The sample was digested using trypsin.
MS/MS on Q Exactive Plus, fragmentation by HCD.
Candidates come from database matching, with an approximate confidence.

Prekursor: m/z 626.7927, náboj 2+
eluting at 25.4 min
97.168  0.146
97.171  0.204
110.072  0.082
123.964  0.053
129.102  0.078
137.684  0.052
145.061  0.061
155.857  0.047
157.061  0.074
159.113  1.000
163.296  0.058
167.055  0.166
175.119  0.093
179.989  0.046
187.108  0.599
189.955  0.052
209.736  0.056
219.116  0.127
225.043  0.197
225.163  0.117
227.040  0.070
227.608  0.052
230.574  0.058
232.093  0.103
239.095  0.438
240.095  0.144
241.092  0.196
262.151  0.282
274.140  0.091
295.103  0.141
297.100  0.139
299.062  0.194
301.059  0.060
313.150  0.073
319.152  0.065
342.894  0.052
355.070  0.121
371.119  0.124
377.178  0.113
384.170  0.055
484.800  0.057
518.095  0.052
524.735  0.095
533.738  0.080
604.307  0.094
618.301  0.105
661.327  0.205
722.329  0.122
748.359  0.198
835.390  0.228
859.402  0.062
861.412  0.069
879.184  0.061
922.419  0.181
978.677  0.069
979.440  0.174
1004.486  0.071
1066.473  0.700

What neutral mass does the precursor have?
1251.571 Da. Working: subtract the proton mass 1.00728 from the m/z, then multiply by 2.

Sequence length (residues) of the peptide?
Its length is 13 residues.

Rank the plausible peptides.
SVSGSSSGNIDSR
Confidence: very strong, 99%

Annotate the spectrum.
159.113 a2, 1066.473 y11, 187.108 b2, 262.151 y2, 835.390 y8, 661.327 y6, 748.359 y7, 922.419 y9, 979.440 y10, 377.178 y3, 232.093 internal SGS, 524.735 y11-H2O(2+), 604.307 y5, 175.119 y1, 274.140 b3, 533.738 y11(2+), 313.150 b4-H2O, 145.061 internal SG

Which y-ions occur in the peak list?
y1, y2, y3, y5, y6, y7, y8, y9, y10 and y11.

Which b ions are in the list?
b2 and b3.

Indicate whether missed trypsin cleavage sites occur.
No missed sites.